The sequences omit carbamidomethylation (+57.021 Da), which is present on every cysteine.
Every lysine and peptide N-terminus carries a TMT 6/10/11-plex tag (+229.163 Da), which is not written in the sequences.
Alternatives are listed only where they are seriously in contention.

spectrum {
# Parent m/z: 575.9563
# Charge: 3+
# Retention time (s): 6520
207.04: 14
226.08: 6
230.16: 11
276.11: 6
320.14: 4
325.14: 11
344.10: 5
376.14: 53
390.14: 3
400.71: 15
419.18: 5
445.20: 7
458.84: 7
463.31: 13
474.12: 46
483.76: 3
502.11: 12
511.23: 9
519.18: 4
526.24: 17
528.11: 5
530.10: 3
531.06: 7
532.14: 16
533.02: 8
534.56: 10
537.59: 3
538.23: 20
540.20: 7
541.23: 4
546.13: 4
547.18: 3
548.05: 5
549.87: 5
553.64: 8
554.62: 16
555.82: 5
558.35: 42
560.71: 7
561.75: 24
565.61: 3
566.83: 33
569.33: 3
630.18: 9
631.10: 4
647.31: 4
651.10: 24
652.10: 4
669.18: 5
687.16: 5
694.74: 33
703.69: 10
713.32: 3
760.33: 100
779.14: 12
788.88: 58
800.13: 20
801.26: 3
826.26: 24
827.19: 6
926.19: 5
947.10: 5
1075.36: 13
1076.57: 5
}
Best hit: CPEALFQPSFLGM
How sure: very likely
Other contenders: none
Chemical formula: C76[13C]4H121N16[15N]O21S2
Precursor mass error: +0.1 ppm
Explained intensity: 48%
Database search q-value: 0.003
Termini: one end was not made by the enzyme
Peak identities:
207.04 y2
320.14 y3
390.14 b1
400.71 b5²⁺
474.12 b6²⁺
538.23 b7²⁺
630.18 b9²⁺
651.10 y6
652.10 y6 13C
669.18 b4-H2O
687.16 b4
694.74 b10-H2O²⁺
703.69 b10²⁺
760.33 b11²⁺
779.14 y7
788.88 b12²⁺
800.13 b5
801.26 b5 13C
926.19 y8
1075.36 b7

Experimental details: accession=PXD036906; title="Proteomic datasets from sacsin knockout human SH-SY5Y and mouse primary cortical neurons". organism=Mus musculus. The peptides come from proteins digested with trypsin. For these spectra the fragmentation method was CID. Fragments were measured at unit resolution, so match them within 0.5 m/z.